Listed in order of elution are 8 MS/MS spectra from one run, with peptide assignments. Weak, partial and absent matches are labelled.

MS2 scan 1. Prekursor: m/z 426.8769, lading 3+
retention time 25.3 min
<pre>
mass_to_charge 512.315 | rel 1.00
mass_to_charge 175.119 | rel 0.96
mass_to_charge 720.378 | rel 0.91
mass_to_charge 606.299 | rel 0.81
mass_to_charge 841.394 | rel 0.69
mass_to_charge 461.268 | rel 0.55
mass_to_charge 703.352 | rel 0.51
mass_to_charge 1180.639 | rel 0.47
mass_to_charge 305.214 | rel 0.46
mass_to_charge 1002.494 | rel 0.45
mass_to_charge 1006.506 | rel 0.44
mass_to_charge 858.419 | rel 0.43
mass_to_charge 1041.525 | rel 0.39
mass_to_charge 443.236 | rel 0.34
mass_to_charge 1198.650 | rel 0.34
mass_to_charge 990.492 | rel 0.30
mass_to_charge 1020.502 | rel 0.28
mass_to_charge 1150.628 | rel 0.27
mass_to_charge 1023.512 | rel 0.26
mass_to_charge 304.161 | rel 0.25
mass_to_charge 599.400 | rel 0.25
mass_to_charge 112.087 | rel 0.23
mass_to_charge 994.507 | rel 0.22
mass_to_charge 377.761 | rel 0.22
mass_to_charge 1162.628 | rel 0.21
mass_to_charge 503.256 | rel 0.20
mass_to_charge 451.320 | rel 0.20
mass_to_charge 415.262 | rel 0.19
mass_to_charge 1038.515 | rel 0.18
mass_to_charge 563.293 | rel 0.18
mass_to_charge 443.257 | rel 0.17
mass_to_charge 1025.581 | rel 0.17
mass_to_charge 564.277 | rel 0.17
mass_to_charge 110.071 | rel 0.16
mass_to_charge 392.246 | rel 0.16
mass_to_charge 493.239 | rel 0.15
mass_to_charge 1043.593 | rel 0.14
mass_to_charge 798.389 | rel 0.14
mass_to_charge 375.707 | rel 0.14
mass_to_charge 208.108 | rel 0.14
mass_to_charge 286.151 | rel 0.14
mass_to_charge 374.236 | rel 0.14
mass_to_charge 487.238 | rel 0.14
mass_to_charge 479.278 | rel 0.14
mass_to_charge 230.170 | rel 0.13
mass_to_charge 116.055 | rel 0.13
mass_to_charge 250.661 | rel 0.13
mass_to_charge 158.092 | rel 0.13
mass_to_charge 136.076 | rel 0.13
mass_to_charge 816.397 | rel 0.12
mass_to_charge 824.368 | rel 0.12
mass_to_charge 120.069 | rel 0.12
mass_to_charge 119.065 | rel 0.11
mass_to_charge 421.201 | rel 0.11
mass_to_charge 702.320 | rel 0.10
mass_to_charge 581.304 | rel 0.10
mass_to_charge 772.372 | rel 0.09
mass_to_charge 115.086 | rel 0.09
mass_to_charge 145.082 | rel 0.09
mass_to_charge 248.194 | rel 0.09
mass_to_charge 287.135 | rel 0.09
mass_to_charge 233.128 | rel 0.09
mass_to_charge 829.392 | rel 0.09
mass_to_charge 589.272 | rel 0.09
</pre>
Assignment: (tmtpro)-SS(ph)PYRER (confidence 0.98)
Ion assignments:
y1+	175.119
y5+	720.378
y4-NH3+	606.299
b2-H3PO4+	461.268
y5-NH3+	703.352
tag ion	305.214
y3-NH3+	443.236
y2+	304.161
R-NH3 immonium	112.087
b1+	392.246
y2-H2O+	286.151
y1-NH3+	158.092
Y immonium	136.076
precursor-NH3+++	421.201
y2-NH3+	287.135

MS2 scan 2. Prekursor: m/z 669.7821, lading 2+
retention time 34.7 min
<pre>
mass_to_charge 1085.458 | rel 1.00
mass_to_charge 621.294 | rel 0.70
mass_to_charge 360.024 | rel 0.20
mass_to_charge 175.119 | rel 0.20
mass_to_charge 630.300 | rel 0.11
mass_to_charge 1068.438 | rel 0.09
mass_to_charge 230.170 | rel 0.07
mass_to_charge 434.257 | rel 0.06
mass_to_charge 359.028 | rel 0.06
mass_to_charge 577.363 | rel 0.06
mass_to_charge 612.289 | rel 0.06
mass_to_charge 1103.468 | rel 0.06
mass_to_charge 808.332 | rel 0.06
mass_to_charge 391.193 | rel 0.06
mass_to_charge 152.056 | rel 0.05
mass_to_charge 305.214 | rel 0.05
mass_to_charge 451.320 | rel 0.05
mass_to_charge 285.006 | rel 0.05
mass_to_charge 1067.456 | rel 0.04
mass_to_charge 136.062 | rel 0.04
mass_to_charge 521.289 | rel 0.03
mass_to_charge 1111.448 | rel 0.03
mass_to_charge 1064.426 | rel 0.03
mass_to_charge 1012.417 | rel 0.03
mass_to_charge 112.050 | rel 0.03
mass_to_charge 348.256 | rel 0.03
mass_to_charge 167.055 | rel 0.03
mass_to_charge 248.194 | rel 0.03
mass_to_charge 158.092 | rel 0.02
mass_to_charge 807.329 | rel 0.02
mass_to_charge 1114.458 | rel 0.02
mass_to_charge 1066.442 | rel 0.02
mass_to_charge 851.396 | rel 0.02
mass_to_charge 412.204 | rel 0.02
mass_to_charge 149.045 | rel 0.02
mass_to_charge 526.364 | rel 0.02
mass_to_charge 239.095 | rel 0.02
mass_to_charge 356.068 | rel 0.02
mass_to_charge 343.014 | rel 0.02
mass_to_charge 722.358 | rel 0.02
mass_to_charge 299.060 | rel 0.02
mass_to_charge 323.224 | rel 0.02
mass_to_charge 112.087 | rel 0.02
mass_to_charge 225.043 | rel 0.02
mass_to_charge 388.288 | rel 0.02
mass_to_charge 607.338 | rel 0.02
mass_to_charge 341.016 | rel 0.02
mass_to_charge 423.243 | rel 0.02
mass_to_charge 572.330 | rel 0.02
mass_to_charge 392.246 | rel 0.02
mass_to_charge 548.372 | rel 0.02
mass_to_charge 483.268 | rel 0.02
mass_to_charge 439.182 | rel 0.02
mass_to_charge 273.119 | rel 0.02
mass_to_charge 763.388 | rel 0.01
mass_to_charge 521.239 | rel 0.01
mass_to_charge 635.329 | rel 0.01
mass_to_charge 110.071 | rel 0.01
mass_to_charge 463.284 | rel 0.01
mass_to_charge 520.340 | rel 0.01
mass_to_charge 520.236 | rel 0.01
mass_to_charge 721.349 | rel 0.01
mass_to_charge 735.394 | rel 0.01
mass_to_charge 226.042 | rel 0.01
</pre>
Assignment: (tmtpro)-ESMS(ph)ETDR (confidence 0.85); alternatively other (confidence 0.15)
Ion assignments:
y1+	175.119
b1+	434.257
y3+	391.193
tag ion	305.214
b2+	521.289
y1-NH3+	158.092
y7-H3PO4+	807.329
R-NH3 immonium	112.087
y2-NH3+	273.119
y4+	520.236
b4-H3PO4+	721.349

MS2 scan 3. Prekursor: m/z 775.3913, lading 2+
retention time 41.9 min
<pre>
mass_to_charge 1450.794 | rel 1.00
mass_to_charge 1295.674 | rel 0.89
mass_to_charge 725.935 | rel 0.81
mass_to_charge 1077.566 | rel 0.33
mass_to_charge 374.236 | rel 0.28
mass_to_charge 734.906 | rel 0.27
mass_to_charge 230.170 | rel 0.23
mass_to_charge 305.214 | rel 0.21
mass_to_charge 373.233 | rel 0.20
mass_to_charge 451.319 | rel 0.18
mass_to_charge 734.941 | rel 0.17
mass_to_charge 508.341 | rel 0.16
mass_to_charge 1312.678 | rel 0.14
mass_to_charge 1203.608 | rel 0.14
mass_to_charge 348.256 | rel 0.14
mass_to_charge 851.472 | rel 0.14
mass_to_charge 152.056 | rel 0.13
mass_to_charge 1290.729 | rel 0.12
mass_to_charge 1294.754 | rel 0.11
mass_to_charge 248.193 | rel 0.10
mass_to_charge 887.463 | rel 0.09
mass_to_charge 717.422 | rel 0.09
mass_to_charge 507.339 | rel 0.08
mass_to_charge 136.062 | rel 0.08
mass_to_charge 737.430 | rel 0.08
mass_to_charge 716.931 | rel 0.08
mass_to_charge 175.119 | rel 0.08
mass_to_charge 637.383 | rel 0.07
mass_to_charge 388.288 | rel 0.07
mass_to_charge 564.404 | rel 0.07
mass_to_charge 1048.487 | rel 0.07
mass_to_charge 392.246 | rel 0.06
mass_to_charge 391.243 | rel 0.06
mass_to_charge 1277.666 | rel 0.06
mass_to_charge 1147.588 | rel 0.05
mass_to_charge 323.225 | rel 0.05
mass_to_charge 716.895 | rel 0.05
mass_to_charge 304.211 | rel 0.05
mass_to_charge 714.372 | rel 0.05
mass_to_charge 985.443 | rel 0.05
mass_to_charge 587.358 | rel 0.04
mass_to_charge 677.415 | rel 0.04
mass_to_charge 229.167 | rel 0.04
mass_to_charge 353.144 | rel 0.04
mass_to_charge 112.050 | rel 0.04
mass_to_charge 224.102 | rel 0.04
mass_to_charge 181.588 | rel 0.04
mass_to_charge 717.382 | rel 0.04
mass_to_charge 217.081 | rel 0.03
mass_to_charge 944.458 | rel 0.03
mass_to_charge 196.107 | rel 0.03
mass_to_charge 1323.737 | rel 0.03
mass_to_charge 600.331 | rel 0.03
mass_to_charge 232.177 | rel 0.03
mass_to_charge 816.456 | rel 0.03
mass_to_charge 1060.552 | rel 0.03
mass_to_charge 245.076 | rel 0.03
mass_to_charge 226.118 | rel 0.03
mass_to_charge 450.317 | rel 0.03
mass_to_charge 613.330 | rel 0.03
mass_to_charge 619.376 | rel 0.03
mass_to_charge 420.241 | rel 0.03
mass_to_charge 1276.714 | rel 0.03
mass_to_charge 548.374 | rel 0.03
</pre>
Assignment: (tmtpro)-S(ph)PENTEGK(tmtpro) (confidence 0.85); alternatively (tmtpro)-SPENT(ph)EGK(tmtpro) (confidence 0.05)
Ion assignments, taking the likeliest candidate:
tag ion	305.214
y1+	451.319
y2+	508.341
y3+	637.383
b4-H3PO4+	714.372
b6-H3PO4+	944.458
b3-H3PO4+	600.331
y7-H2O+	1060.552
y3-H2O+	619.376

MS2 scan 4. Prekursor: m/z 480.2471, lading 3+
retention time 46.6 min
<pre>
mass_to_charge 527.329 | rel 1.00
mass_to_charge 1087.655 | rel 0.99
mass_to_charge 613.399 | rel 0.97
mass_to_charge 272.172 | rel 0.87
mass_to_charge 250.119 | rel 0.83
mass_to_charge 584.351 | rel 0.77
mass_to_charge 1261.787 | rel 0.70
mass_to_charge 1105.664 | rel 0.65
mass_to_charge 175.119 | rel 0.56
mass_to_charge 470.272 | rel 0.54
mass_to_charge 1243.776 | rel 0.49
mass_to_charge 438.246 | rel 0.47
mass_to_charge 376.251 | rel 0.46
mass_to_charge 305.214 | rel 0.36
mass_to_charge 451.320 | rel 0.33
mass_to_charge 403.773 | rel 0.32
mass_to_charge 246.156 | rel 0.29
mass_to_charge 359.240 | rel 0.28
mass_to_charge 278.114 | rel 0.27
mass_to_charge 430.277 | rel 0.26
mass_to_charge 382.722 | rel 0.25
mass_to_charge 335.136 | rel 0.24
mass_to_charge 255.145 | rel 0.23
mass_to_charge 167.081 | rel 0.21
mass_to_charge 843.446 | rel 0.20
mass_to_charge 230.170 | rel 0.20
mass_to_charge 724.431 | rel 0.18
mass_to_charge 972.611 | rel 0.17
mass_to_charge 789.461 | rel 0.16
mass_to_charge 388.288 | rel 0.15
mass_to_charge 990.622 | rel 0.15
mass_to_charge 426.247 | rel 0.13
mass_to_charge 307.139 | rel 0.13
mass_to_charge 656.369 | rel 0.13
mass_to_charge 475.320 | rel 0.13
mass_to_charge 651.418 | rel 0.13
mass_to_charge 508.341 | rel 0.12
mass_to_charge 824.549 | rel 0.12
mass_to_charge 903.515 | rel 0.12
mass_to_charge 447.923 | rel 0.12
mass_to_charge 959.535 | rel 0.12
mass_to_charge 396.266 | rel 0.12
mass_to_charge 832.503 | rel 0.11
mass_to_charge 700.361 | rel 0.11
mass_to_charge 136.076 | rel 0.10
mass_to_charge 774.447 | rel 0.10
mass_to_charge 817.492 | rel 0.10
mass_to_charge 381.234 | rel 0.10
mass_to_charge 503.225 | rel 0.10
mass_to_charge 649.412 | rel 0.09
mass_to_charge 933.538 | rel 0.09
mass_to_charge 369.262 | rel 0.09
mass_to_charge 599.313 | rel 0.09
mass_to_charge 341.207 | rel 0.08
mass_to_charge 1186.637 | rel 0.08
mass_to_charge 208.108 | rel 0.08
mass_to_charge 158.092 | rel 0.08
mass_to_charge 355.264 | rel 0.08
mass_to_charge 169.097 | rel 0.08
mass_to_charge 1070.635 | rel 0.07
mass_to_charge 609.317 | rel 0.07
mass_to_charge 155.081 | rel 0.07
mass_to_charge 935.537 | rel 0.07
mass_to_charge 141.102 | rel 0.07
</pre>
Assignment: (tmtpro)-AVS(ph)PTEPTPR (confidence 0.95)
Ion assignments:
y2+	272.172
y1+	175.119
y4+	470.272
b1+	376.251
tag ion	305.214
y2-NH3+	255.145
b2+	475.320
y6+	700.361
y5+	599.313
y1-NH3+	158.092

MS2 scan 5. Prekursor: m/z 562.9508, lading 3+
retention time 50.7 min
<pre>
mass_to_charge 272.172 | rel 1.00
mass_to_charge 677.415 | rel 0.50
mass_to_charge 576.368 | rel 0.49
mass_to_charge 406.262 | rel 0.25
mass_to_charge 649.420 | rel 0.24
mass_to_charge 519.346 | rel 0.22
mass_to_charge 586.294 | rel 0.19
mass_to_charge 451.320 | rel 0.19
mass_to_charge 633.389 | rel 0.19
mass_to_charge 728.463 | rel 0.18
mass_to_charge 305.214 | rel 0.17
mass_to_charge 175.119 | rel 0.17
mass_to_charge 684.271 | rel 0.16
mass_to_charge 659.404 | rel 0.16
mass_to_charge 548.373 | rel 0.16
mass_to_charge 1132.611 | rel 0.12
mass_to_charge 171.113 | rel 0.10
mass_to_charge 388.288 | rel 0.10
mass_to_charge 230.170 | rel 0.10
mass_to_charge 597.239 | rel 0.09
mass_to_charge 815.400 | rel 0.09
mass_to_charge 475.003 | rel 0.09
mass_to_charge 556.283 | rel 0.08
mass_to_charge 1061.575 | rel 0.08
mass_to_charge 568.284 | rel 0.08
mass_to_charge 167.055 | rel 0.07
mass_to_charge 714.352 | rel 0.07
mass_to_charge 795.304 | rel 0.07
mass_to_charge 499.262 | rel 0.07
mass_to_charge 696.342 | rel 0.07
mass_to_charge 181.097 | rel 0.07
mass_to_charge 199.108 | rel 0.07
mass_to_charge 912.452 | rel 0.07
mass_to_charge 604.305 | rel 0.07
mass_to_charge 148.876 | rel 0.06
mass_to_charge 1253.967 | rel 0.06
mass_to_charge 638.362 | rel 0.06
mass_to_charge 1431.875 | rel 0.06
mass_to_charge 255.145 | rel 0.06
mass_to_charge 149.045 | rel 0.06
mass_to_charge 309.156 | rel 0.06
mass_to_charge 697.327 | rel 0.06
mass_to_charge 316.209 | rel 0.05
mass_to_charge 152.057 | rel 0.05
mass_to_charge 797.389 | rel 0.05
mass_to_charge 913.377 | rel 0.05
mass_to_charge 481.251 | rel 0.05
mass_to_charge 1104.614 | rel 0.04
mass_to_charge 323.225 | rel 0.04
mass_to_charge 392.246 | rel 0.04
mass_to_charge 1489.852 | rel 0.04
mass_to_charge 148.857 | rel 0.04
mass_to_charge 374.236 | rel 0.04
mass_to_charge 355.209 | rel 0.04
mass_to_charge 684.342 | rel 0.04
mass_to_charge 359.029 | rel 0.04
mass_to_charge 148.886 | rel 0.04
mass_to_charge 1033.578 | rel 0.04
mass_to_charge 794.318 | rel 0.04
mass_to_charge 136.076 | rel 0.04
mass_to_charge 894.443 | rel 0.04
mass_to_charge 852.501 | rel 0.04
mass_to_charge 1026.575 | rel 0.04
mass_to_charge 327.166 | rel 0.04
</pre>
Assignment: (tmtpro)-TLGTPTQSGST(ph)PR (confidence 0.95)
Ion assignments:
y2+	272.172
b4+	677.415
b3+	576.368
b1+	406.262
a4+	649.420
b2+	519.346
y6-H3PO4+	586.294
tag ion	305.214
y1+	175.119
y6+	684.271
b4-H2O+	659.404
a3+	548.373
LG internal	171.113
y5+	597.239
y8-H3PO4+	815.400
y7-H3PO4+	714.352
y7-NH3+	795.304
y5-H3PO4+	499.262
TP-H2O internal	181.097
TP internal	199.108
y9-H3PO4+	912.452
y2-NH3+	255.145
PTQ-H2O internal	309.156
y8+	913.377
y3-H3PO4+	355.209
y7-H2O+	794.318
PTQ internal	327.166

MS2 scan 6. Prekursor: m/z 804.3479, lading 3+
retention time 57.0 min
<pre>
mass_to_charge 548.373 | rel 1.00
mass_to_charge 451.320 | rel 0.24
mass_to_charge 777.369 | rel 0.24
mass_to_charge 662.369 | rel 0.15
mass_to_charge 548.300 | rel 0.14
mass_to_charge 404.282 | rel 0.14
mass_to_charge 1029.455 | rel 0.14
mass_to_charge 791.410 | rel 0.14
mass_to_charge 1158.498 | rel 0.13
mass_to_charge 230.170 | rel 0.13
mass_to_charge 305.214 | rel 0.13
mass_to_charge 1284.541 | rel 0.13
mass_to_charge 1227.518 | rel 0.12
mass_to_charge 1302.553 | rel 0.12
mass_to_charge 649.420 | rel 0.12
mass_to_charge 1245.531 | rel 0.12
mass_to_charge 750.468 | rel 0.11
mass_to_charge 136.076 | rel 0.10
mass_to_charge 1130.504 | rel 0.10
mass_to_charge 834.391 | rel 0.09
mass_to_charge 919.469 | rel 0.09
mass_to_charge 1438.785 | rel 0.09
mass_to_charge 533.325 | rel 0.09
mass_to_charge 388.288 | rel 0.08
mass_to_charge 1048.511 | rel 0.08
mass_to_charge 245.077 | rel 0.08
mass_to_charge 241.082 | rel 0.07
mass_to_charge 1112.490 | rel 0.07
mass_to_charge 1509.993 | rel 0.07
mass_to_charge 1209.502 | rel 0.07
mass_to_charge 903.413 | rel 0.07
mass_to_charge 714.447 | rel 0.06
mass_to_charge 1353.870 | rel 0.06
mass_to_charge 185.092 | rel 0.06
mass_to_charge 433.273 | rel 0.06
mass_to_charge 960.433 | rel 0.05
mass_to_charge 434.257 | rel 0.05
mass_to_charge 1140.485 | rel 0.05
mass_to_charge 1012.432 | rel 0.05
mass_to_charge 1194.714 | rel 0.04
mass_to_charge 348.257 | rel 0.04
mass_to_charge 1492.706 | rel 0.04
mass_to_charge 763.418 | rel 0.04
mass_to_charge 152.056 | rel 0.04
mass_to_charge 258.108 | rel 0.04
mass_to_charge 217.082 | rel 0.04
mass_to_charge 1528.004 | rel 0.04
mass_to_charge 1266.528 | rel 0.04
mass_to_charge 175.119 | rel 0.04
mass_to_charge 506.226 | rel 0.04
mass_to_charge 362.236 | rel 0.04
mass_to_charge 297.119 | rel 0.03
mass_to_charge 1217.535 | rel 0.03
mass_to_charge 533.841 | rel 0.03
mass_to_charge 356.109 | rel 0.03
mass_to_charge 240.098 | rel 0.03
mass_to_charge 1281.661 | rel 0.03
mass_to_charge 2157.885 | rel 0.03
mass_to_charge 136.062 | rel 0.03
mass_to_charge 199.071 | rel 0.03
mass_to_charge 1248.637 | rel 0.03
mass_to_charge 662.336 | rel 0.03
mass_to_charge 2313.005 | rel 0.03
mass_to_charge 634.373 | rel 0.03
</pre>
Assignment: (tmtpro)-GADNDGS(ph)GSES(ph)GYTTPK(tmtpro) (confidence 0.35); alternatively (tmtpro)-GADNDGS(ph)GS(ph)ESGYTTPK(tmtpro) (confidence 0.25); alternatively (tmtpro)-GADNDGS(ph)GSESGY(ph)TTPK(tmtpro) (confidence 0.15); alternatively (tmtpro)-GADNDGSGS(ph)ES(ph)GYTTPK(tmtpro) (confidence 0.10); alternatively other (confidence 0.15)
Ion assignments, taking the likeliest candidate:
y2+	548.373
y1+	451.320
b5+	777.369
b3+	548.300
tag ion	305.214
y3+	649.420
y4+	750.468
Y immonium	136.076
b6+	834.391
b7-H3PO4+	903.413
b2+	433.273
b8-H3PO4+	960.433
b1+	362.236
b4+	662.336

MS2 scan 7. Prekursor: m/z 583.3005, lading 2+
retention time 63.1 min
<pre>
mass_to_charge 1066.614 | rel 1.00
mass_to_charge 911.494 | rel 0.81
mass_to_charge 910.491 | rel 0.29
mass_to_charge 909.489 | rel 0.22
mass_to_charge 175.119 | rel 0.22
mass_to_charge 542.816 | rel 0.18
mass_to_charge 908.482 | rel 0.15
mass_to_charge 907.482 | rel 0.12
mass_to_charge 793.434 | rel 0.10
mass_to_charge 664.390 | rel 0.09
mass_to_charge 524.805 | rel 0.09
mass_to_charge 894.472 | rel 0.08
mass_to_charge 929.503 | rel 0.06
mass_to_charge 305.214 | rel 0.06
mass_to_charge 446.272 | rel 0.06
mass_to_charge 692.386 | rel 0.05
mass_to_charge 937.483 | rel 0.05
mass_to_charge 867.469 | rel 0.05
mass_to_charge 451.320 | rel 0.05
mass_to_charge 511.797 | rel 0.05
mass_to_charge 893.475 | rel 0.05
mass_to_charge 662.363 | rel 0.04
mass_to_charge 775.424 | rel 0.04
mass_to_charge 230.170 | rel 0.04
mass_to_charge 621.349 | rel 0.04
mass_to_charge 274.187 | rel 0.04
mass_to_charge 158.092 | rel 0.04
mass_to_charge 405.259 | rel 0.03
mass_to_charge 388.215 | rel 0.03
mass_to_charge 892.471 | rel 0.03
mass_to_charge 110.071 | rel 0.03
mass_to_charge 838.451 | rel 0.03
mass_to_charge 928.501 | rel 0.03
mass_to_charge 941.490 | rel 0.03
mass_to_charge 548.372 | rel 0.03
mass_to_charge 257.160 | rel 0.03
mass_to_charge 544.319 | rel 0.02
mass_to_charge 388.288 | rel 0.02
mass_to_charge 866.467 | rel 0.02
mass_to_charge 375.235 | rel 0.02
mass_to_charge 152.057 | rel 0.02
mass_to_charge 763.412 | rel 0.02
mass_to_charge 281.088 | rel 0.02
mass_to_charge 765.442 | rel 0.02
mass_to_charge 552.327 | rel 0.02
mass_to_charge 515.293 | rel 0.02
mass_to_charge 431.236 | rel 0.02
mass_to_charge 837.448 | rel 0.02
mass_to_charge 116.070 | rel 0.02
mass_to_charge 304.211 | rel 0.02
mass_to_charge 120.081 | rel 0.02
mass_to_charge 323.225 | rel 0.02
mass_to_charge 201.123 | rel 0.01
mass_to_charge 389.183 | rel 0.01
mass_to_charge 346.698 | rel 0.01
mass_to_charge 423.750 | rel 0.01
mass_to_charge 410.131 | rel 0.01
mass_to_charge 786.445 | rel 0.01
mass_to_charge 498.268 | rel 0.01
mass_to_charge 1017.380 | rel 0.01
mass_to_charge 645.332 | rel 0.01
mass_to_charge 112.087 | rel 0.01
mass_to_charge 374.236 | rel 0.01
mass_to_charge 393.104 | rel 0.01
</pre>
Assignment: (tmtpro)-TFS(ph)ATVR (confidence 0.85); alternatively other (confidence 0.15)
Ion assignments:
y1+	175.119
tag ion	305.214
y4+	446.272
y6-H3PO4+	662.363
y2+	274.187
y1-NH3+	158.092
y2-NH3+	257.160
y3+	375.235
y5-H3PO4+	515.293
F immonium	120.081
R-NH3 immonium	112.087

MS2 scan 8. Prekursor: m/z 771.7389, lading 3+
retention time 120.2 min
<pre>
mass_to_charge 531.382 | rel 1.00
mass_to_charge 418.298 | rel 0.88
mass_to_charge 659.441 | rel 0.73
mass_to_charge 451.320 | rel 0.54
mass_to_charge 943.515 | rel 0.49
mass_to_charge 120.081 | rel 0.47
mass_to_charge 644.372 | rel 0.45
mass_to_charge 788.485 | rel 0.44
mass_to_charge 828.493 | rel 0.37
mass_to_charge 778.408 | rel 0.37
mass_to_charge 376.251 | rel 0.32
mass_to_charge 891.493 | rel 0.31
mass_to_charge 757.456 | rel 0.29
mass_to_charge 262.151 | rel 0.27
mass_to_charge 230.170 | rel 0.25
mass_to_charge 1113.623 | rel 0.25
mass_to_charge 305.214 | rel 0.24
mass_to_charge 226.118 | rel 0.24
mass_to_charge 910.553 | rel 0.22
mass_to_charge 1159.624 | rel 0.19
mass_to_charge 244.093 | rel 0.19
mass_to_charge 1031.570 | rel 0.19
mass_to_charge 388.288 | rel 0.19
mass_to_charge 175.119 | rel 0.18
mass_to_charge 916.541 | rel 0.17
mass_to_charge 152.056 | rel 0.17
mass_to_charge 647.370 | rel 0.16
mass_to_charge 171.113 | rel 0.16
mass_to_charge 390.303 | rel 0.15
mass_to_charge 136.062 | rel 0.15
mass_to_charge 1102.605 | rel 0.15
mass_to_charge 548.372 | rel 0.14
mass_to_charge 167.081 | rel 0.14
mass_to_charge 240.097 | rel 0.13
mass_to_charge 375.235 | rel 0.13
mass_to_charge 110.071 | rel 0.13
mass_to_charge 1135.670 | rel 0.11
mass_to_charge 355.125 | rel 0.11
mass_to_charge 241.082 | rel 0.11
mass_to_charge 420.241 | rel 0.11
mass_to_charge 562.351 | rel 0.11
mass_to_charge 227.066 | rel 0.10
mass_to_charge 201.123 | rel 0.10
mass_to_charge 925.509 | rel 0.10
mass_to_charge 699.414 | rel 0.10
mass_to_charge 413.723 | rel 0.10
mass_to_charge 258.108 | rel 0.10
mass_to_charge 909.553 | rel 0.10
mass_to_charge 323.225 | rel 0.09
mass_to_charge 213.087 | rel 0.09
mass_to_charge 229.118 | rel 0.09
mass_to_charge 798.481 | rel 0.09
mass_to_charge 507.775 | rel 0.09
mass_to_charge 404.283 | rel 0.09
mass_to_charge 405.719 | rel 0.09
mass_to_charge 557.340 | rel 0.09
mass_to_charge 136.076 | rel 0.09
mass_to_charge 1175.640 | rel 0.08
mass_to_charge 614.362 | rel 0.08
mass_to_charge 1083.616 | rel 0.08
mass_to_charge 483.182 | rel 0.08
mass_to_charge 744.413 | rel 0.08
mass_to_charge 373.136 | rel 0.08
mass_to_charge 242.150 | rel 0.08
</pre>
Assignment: (tmtpro)-IIQEQDAGLDALSS(ph)IISR (confidence 0.90); alternatively (tmtpro)-IIQEQDAGLDALS(ph)SIISR (confidence 0.05)
Ion assignments, taking the likeliest candidate:
b2+	531.382
b1+	418.298
b3+	659.441
y9-H3PO4+	943.515
y6-H3PO4+	644.372
b4+	788.485
y8-H3PO4+	828.493
y7-H3PO4+	757.456
y2+	262.151
y11-H3PO4+	1113.623
tag ion	305.214
b8+	1159.624
QD internal	244.093
b6+	1031.570
y1+	175.119
b5+	916.541
GL internal	171.113
a1+	390.303
b7+	1102.605
QE-H2O internal	240.097
y3+	375.235
EQD-H2O internal	355.125
LS internal	201.123
QE internal	258.108
LD internal	229.118
y5-H3PO4+	557.340
EQD internal	373.136
IQ internal	242.150

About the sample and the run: The sample under study is from Mus musculus. Sample conditions: material: chondrocytes; extract: phosphopeptide enriched (Fe-NTA); fraction: 09. Protease: trypsin. The instrument used was Orbitrap Fusion Lumos.